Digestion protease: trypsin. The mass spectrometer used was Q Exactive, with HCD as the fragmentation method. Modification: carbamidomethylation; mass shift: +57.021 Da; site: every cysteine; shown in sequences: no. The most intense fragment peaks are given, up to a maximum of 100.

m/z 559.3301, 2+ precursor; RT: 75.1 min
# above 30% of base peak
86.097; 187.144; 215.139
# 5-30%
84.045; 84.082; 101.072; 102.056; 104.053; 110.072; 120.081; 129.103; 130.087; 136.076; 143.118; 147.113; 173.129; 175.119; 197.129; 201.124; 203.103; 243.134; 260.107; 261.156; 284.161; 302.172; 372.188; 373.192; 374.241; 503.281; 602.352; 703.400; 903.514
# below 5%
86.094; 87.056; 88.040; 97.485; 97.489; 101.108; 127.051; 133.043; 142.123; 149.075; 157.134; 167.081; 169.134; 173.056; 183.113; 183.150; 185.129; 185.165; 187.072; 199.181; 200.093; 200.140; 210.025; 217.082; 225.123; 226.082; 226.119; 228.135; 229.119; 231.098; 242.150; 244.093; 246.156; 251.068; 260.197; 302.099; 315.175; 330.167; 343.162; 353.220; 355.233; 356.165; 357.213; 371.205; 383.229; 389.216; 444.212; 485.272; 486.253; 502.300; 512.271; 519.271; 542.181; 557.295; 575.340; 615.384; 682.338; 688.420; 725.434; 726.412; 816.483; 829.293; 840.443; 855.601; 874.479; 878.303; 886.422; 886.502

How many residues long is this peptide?
The peptide has 10 residues.

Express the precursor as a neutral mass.
The value is 1116.646 Da, the product of (m/z − 1.00728) and 2.

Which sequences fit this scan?
TLSITVENLK [0.99]

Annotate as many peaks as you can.
147.113 → y1
260.197 → y2
374.241 → y3
503.281 → y4
602.352 → y5
703.400 → y6
816.483 → y7
903.514 → y8
215.139 → b2
302.172 → b3
129.103 → y1-H2O
130.087 → y1-NH3
357.213 → y3-NH3
485.272 → y4-H2O
486.253 → y4-NH3
197.129 → b2-H2O
284.161 → b3-H2O
840.443 → b8-H2O
187.144 → a2
173.129 → internal-LS-CO
183.113 → internal-LS-H2O
200.140 → internal-NL-CO
201.124 → internal-LS
226.082 → internal-EN-H2O
228.135 → internal-NL
229.119 → internal-VE
244.093 → internal-EN
330.167 → internal-TVE
343.162 → internal-VEN
444.212 → internal-TVEN
84.045 → immonium E-H2O
84.082 → immonium K-NH3
86.097 → immonium L/I
87.056 → immonium N
101.108 → immonium K
102.056 → immonium E

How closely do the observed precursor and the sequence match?
A theoretical m/z of 559.3268 puts the error at +5.9 ppm.

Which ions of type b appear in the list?
b2 and b3.

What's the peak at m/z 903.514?
The peak at m/z 903.514 belongs to y8, i.e. the last 8 residues (SITVENLK), charge 1+.